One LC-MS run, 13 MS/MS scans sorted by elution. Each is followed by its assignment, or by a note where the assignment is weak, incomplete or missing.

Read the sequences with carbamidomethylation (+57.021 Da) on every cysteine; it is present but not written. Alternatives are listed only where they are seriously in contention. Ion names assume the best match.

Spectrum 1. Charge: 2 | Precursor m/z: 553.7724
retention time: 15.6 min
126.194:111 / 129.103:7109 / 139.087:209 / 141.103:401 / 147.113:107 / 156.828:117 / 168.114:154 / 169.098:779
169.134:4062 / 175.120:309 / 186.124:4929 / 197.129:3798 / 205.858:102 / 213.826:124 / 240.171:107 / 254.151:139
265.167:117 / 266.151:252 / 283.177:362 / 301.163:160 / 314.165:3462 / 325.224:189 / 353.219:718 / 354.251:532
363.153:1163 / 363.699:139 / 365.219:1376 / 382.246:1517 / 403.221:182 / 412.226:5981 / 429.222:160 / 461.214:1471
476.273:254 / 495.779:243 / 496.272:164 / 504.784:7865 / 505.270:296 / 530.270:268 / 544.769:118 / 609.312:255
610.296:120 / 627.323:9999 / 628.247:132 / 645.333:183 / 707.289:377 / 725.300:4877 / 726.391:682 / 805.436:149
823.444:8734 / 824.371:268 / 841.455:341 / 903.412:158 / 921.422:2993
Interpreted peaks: 175.120 = y1 | 628.247 = y5 | 725.300 = y6 | 363.153 = y6++ | 824.371 = y7 | 921.422 = y8 | 461.214 = y8++ | 186.124 = b2 | 283.177 = b3 | 382.246 = b4 | 301.163 = y3-H3PO4 | 429.222 = y4-H3PO4 | 530.270 = y5-H3PO4 | 627.323 = y6-H3PO4 | 707.289 = y6-H2O | 314.165 = y6-H3PO4++ | 726.391 = y7-H3PO4 | 363.699 = y7-H3PO4++ | 823.444 = y8-H3PO4 | 903.412 = y8-H2O | 412.226 = y8-H3PO4++ | 476.273 = y9-H3PO4++ | 168.114 = b2-H2O | 169.098 = b2-NH3 | 265.167 = b3-H2O | 266.151 = b3-NH3 | 365.219 = b4-NH3 | 354.251 = a4 | 504.784 = parent-H3PO4++ | 544.769 = parent-H2O++ | 169.134 = int PV-CO | 197.129 = int PV | 325.224 = int KPV
Shortlist:
#1 GKPVPTQGS(ph)R, 0.95
Modified residues: phosphorylation on S9
Stretches of unproven order: G1-K2, T6-S9

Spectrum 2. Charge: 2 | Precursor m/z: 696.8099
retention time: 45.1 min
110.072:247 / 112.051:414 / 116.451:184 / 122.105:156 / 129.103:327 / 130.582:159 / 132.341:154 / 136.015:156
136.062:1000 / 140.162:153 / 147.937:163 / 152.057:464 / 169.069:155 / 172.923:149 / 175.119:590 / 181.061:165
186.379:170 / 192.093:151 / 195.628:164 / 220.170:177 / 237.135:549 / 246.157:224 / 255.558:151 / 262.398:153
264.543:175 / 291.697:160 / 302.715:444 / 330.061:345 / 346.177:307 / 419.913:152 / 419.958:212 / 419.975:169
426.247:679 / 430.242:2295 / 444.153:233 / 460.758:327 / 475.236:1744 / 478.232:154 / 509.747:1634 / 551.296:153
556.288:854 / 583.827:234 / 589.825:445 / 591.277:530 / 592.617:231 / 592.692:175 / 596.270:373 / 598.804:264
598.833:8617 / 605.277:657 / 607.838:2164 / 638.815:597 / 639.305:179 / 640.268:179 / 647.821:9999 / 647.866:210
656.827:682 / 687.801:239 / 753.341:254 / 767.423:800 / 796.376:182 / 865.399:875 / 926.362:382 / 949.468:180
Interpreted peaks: 175.119 = y1 | 246.157 = y2 | 430.242 = y4 | 753.341 = y6 | 949.468 = y8 | 475.236 = y8++ | 444.153 = b3 | 640.268 = b5 | 796.376 = b6 | 426.247 = y8-H3PO4++ | 509.747 = y9-H3PO4++ | 591.277 = y10-H3PO4++ | 346.177 = b3-H3PO4 | 865.399 = b7-H3PO4 | 647.821 = parent-H3PO4++ | 687.801 = parent-H2O++
Shortlist:
#1 IYS(ph)PVRS(ph)PSAR, 0.99
Modified residues: phosphorylation on S3 and phosphorylation on S7
Stretches of unproven order: I1-S3, P4-V5, P8-S9

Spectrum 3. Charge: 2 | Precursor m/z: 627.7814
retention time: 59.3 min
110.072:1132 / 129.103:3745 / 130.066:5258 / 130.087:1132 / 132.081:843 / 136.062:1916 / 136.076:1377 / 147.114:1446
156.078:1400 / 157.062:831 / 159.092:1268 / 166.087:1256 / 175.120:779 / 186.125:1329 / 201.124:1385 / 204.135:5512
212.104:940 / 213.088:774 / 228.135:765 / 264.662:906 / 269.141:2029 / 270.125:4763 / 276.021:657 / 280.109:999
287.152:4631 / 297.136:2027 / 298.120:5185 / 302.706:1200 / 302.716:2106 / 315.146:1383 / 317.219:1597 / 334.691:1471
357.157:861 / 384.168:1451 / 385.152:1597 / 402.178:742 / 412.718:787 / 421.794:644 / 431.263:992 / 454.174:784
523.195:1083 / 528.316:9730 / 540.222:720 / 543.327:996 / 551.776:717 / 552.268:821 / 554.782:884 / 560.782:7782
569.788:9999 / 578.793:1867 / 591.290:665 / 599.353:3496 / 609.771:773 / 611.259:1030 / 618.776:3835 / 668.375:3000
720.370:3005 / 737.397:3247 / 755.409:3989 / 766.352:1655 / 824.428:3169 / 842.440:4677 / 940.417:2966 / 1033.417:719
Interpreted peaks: 147.114 = y1 | 204.135 = y2 | 317.219 = y3 | 431.263 = y4 | 528.316 = y5 | 264.662 = y5++ | 599.353 = y6 | 766.352 = y7 | 940.417 = y9 | 315.146 = b2 | 402.178 = b3 | 129.103 = y1-H2O | 130.087 = y1-NH3 | 186.125 = y2-H2O | 668.375 = y7-H3PO4 | 334.691 = y7-H3PO4++ | 755.409 = y8-H3PO4 | 842.440 = y9-H3PO4 | 297.136 = b2-H2O | 298.120 = b2-NH3 | 384.168 = b3-H2O | 385.152 = b3-NH3 | 1033.417 = b9-H2O | 287.152 = a2 | 578.793 = parent-H3PO4++ | 618.776 = parent-H2O++ | 212.104 = int PN | 228.135 = int NL | 159.092 = imm. W
Shortlist:
#1 QWSSS(ph)APNLGK, 0.99
Modified residues: phosphorylation on S5
Stretches of unproven order: Q1-W2

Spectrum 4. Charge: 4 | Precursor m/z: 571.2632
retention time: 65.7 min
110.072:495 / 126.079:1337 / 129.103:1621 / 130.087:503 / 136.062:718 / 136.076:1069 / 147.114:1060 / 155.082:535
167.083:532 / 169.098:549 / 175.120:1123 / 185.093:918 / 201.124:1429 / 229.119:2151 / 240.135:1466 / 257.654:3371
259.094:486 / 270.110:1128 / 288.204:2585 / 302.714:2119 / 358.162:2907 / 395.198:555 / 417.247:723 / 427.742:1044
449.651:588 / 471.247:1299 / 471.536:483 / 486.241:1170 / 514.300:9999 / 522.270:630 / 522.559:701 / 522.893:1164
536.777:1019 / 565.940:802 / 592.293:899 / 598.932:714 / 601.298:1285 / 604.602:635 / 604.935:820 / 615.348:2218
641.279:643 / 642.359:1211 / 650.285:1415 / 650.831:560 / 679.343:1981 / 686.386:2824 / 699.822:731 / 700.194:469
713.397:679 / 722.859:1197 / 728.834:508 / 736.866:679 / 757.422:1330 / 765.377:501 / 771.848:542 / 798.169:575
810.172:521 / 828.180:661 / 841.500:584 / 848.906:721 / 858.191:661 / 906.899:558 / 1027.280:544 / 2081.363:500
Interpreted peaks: 147.114 = y1 | 650.285 = y10++ | 699.822 = y11++ | 771.848 = y13++ | 604.602 = y16+++ | 229.119 = b2 | 358.162 = b3 | 471.247 = b4 | 129.103 = y1-H2O | 130.087 = y1-NH3 | 536.777 = y9-H3PO4++ | 601.298 = y10-H3PO4++ | 641.279 = y10-H2O++ | 650.831 = y11-H3PO4++ | 679.343 = y12-H3PO4++ | 722.859 = y13-H3PO4++ | 201.124 = a2 | 270.110 = int PGD | 110.072 = imm. H | 604.935 = y16+++ isotope
Shortlist:
#1 VEELPGDSGVEFTHDES(ph)VKK, 0.45
#2 VEELPGDSGVEFT(ph)HDESVKK, 0.40
The doubt is over which residue is modified.

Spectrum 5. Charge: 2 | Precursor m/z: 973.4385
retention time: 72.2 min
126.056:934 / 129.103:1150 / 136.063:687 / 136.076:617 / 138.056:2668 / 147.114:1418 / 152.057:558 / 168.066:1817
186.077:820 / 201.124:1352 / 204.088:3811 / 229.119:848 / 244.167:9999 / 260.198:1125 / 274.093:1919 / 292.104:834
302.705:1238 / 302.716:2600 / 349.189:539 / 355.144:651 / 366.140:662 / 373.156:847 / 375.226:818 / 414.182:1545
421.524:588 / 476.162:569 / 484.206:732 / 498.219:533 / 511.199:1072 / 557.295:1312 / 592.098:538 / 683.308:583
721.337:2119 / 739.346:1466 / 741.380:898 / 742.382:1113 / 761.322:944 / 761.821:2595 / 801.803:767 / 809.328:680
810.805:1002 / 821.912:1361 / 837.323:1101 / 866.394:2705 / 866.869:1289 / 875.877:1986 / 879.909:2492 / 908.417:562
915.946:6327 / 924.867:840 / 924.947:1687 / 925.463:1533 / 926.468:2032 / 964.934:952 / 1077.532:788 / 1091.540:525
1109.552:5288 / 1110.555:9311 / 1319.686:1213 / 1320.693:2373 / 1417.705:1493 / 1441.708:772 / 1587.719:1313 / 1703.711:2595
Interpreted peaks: 147.114 = y1 | 244.167 = y2 | 557.295 = y5 | 741.380 = y7 | 925.463 = y9 | 1109.552 = y11 | 1319.686 = y13 | 373.156 = b4 | 837.323 = b8 | 129.103 = y1-H2O | 1091.540 = y11-H2O | 355.144 = b4-H2O | 739.346 = b8-H3PO4 | 809.328 = a8 | 964.934 = parent-NH3++ | 498.219 = int PSPTD
Shortlist:
#1 MGPSSS(ph)PIPSPSPSPTDPK, 0.75
#2 MGPSS(ph)SPIPSPSPSPTDPK, 0.10
The doubt is over which residue is modified.

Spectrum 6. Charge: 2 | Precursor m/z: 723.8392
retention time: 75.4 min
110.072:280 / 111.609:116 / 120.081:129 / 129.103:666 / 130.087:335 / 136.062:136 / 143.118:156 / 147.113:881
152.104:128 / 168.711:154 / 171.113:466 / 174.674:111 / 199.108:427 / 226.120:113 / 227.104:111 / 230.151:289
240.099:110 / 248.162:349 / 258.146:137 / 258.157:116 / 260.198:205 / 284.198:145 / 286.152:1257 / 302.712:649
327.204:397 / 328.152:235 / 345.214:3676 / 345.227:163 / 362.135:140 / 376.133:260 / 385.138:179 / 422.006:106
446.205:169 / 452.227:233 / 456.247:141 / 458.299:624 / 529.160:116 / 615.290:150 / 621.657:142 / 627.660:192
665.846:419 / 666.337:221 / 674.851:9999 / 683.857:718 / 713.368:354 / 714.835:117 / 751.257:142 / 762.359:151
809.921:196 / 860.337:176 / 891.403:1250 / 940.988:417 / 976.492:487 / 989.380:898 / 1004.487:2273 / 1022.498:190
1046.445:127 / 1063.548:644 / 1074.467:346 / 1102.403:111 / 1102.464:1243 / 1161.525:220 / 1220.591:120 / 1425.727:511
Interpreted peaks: 147.113 = y1 | 248.162 = y2 | 345.214 = y3 | 458.299 = y4 | 1161.525 = y9 | 286.152 = b2 | 860.337 = b6 | 989.380 = b7 | 1102.464 = b8 | 129.103 = y1-H2O | 130.087 = y1-NH3 | 230.151 = y2-H2O | 327.204 = y3-H2O | 1063.548 = y9-H3PO4 | 452.227 = b4-H3PO4 | 615.290 = b5-H3PO4 | 762.359 = b6-H3PO4 | 891.403 = b7-H3PO4 | 446.205 = b7-H3PO4++ | 1004.487 = b8-H3PO4 | 258.157 = a2 | 1074.467 = a8 | 674.851 = parent-H3PO4++ | 714.835 = parent-H2O++ | 171.113 = int PT-CO | 199.108 = int PT | 227.104 = int EP | 120.081 = imm. F
Shortlist:
#1 REPS(ph)YFEIPTK, 0.99
Modified residues: phosphorylation on S4
Stretches of unproven order: R1-E2, P3-F6

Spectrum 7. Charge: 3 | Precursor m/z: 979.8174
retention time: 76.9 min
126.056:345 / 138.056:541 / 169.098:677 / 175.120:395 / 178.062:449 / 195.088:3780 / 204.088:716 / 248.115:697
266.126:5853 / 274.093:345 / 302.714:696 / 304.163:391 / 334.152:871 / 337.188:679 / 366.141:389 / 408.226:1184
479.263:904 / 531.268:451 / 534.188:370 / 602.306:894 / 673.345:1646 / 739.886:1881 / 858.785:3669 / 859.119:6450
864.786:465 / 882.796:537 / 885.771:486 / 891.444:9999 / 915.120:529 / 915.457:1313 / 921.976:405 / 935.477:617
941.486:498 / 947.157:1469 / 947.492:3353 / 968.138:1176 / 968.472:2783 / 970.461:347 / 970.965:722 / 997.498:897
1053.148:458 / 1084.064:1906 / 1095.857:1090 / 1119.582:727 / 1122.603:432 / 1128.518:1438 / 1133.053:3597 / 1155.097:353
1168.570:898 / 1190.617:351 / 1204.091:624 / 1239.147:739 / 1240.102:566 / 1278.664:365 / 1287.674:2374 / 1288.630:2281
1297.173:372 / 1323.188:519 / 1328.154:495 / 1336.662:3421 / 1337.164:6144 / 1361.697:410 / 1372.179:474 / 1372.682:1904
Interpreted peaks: 175.120 = y1 | 304.163 = y2 | 997.498 = y8 | 739.886 = y12++ | 1133.053 = y20++ | 1168.570 = y21++ | 1204.091 = y22++ | 1336.662 = y25++ | 891.444 = y25+++ | 1372.179 = y26++ | 915.120 = y26+++ | 195.088 = b2 | 266.126 = b3 | 531.268 = b6 | 602.306 = b7 | 673.345 = b8 | 1084.064 = y20-H3PO4++ | 1119.582 = y21-H3PO4++ | 1155.097 = y22-H3PO4++ | 1190.617 = y23-H3PO4++ | 1239.147 = y24-H3PO4++ | 1287.674 = y25-H3PO4++ | 1328.154 = y25-NH3++ | 1323.188 = y26-H3PO4++ | 248.115 = b3-H2O | 1361.697 = b16-H3PO4 | 947.157 = parent-H3PO4+++ | 337.188 = int APPA | 408.226 = int PPAAA | 915.457 = y26+++ isotope | 947.492 = parent-H3PO4+++ isotope | 1337.164 = y25++ isotope
Shortlist:
#1 GHAPPAAAPGPAPLSS(ph)PVREPPQLEEER, 0.70
#2 GHAPPAAAPGPAPLS(ph)SPVREPPQLEEER, 0.20
The doubt is over which residue is modified.

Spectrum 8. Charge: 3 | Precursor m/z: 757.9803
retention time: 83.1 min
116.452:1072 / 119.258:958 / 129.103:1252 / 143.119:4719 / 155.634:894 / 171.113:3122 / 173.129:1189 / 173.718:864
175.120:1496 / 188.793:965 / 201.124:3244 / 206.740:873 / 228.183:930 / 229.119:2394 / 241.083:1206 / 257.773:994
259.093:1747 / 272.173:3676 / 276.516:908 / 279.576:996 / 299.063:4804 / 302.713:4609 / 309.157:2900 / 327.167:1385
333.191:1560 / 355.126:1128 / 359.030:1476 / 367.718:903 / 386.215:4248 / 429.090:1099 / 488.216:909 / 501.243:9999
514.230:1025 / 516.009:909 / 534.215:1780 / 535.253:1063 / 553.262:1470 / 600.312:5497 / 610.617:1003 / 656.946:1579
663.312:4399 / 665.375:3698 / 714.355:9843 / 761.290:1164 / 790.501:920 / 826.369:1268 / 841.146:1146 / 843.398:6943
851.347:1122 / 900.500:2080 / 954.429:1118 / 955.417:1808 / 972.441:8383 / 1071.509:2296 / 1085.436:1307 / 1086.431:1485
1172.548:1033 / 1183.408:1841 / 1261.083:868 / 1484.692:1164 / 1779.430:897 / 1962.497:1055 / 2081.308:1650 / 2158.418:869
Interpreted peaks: 175.120 = y1 | 272.173 = y2 | 386.215 = y3 | 501.243 = y4 | 600.312 = y5 | 714.355 = y6 | 843.398 = y7 | 972.441 = y8 | 1071.509 = y9 | 1172.548 = y10 | 171.113 = b2 | 826.369 = y7-NH3 | 954.429 = y8-H2O | 955.417 = y8-NH3 | 327.167 = b4-H3PO4 | 553.262 = b6-H3PO4 | 761.290 = b7-H2O | 1183.408 = b11-H2O | 143.119 = a2 | 173.129 = int LS-CO | 201.124 = int LS | 229.119 = int VE | 241.083 = int EE-H2O | 259.093 = int EE
Shortlist:
#1 GLSS(ph)PEQS(ph)PGTVEENVDNPR, 0.80
#2 GLS(ph)SPEQS(ph)PGTVEENVDNPR, 0.15
The doubt is over which residue is modified.

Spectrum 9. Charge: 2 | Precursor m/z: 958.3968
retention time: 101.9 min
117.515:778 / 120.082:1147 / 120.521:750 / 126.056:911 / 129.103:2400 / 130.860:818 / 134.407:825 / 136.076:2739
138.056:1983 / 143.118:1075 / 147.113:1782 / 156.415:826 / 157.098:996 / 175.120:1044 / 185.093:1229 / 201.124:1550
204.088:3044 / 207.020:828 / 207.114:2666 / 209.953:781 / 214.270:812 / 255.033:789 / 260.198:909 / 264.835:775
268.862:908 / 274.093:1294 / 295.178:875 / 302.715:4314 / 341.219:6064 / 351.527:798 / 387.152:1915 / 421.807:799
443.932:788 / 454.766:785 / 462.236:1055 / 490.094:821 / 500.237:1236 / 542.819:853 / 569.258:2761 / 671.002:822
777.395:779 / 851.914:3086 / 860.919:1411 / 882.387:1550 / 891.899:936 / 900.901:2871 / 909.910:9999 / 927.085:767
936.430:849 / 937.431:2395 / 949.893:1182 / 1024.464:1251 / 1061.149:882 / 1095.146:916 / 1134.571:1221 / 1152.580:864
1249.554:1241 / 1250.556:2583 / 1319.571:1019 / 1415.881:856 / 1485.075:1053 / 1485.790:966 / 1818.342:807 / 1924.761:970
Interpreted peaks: 147.113 = y1 | 341.219 = y3 | 936.430 = y8 | 1249.554 = y11 | 185.093 = b2 | 387.152 = b4 | 500.237 = b5 | 129.103 = y1-H2O | 569.258 = b6-H3PO4 | 882.387 = b9-H3PO4 | 157.098 = a2
Shortlist:
#1 SPSDLS(ph)PESPMLSS(ph)PPK, 0.75
#2 SPSDLS(ph)PESPMLS(ph)SPPK, 0.15
The doubt is over which residue is modified.

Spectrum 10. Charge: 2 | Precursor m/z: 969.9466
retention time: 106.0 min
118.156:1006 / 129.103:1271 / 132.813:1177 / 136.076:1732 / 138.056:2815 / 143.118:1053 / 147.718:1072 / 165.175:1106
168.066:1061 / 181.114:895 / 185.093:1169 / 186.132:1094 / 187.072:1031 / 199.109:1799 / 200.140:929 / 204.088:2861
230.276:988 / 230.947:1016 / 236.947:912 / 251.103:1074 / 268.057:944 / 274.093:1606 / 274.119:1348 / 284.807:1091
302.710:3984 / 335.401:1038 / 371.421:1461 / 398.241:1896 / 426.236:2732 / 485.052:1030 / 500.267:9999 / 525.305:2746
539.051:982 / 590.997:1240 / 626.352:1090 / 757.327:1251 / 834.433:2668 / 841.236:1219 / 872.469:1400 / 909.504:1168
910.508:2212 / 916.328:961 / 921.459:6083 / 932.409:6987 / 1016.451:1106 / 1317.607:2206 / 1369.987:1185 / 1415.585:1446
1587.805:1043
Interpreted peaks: 500.267 = y4 | 932.409 = y8 | 757.327 = y13++ | 199.109 = b2 | 426.236 = b4 | 525.305 = b5 | 626.352 = b6 | 834.433 = y8-H3PO4 | 909.504 = b9-H3PO4 | 398.241 = a4
Shortlist:
#1 TPNIVTT(ph)VTPPGT(ph)PPMR, 0.50
#2 TPNIVTTVT(ph)PPGT(ph)PPMR, 0.30
#3 TPNIVT(ph)TVTPPGT(ph)PPMR, 0.05
The doubt is over which residue is modified.

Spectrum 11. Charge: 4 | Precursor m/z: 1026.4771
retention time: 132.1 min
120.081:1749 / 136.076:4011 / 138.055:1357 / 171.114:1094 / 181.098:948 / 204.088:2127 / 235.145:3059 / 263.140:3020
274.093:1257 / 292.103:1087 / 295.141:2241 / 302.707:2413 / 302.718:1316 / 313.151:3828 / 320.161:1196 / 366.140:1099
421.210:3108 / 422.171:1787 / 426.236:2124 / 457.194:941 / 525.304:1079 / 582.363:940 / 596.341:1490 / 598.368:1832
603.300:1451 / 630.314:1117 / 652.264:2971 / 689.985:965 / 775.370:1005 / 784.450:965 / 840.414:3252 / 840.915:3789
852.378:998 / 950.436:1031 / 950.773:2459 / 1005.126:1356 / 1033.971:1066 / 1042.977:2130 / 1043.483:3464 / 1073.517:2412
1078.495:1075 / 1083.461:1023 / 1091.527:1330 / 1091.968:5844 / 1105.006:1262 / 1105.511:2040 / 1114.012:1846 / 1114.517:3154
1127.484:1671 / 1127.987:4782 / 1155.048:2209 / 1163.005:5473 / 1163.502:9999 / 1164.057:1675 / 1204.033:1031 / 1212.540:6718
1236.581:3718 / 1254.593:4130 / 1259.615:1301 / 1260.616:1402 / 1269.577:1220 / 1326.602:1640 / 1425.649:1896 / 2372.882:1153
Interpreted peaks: 422.171 = y3 | 652.264 = y5 | 852.378 = y7 | 1091.968 = y19++ | 1127.484 = y20++ | 1163.005 = y21++ | 1212.540 = y22++ | 950.436 = y26+++ | 263.140 = b2 | 320.161 = b3 | 421.210 = b4 | 1091.527 = b10 | 1254.593 = b11 | 1042.977 = y19-H3PO4++ | 1083.461 = y19-NH3++ | 1078.495 = y20-H3PO4++ | 1114.012 = y21-H3PO4++ | 1204.033 = y22-NH3++ | 1073.517 = b10-H2O | 1236.581 = b11-H2O | 235.145 = a2 | 171.114 = int VA | 295.141 = int PTN-H2O | 313.151 = int PTN | 426.236 = int PTNI | 457.194 = int PETE | 525.304 = int PTNIV | 596.341 = int PTNIVA | 136.076 = imm. Y | 950.773 = y26+++ isotope | 1043.483 = y19-H3PO4++ isotope | 1114.517 = y21-H3PO4++ isotope | 1163.502 = y21++ isotope
Shortlist:
#1 VYGTPETELTYPTNIVAAPLAEEEHVS(ph)SATSITECDK, 0.45
#2 VYGTPETELTYPTNIVAAPLAEEEHVSS(ph)ATSITECDK, 0.35
#3 VYGTPETELTYPTNIVAAPLAEEEHVSSAT(ph)SITECDK, 0.05
The doubt is over which residue is modified.

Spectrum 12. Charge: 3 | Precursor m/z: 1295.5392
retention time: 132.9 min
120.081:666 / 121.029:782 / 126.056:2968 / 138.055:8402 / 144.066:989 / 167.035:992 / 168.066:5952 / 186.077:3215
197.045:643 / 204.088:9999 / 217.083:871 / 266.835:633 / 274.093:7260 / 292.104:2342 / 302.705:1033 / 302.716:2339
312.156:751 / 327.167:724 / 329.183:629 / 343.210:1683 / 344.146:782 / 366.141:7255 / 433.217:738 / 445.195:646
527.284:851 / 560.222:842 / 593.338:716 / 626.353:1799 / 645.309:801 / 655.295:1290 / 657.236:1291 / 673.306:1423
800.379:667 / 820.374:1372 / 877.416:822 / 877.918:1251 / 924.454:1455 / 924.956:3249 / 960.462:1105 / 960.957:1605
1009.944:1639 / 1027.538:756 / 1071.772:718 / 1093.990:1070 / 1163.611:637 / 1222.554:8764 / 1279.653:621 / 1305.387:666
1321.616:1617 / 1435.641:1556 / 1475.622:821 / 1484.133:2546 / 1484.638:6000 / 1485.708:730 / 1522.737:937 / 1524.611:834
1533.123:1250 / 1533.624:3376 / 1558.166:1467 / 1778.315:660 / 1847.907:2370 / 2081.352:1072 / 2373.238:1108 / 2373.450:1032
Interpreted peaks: 343.210 = y3 | 1485.708 = y14 | 800.379 = y16++ | 877.416 = y18++ | 1533.123 = y29++ | 217.083 = b2 | 445.195 = b4 | 560.222 = b5 | 673.306 = b6 | 820.374 = b7 | 960.462 = y20-H3PO4++ | 1484.133 = y29-H3PO4++ | 1524.611 = y29-NH3++ | 312.156 = b3-H2O | 655.295 = b6-H2O | 645.309 = a6 | 120.081 = imm. F | 877.918 = y18++ isotope | 960.957 = y20-H3PO4++ isotope | 1484.638 = y29-H3PO4++ isotope | 1533.624 = y29++ isotope
Shortlist:
#1 DTLDDLFPNEDEQS(ph)PAPS(ph)PGGGDVSGQHGGYEIPAR, 0.90
Modified residues: phosphorylation on S14 and phosphorylation on S18
Stretches of unproven order: D1-T2, L3-D4, P8-S18, P19-G20, D23-I33, P34-R36

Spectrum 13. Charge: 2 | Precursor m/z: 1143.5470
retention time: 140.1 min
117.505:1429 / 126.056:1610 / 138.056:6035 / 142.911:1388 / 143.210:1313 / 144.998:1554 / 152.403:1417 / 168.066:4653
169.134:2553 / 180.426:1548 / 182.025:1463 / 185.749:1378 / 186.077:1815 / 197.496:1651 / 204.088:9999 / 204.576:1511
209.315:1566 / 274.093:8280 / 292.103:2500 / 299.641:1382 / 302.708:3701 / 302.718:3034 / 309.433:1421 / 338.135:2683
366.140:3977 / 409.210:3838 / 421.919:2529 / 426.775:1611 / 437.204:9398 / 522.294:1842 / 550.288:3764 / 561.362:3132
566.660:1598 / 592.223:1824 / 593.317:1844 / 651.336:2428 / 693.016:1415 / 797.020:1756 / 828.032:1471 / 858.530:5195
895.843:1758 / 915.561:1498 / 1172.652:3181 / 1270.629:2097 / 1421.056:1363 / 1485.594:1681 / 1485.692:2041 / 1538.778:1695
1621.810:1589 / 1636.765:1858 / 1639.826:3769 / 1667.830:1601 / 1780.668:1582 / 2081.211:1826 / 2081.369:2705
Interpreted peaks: 561.362 = y5 | 858.530 = y8 | 1270.629 = y12 | 338.135 = b3 | 437.204 = b4 | 550.288 = b5 | 651.336 = b6 | 1172.652 = y12-H3PO4 | 409.210 = a4 | 522.294 = a5
Shortlist:
#1 (pyro)-QEPVITDSYSGST(ph)PSITSLIK, 0.45
#2 (pyro)-QEPVITDSYSGS(ph)TPSITSLIK, 0.30
#3 (pyro)-QEPVITDSYS(ph)GSTPSITSLIK, 0.15
The doubt is over which residue is modified.

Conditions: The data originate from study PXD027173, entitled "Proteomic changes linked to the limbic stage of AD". This sample is of Homo sapiens origin. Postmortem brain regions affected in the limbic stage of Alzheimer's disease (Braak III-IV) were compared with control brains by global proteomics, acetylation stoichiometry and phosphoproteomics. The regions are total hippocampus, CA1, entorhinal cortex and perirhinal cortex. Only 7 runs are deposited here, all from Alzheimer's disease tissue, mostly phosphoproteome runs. Sample details: material: brain tissue, perirhinal cortex; clinical group: Alzheimer's disease (Braak stage III-IV); extract: Fe(III)-IMAC phosphopeptide enrichment. Enzymatic digestion was performed using trypsin. Instrument and fragmentation method: Q Exactive HF, HCD.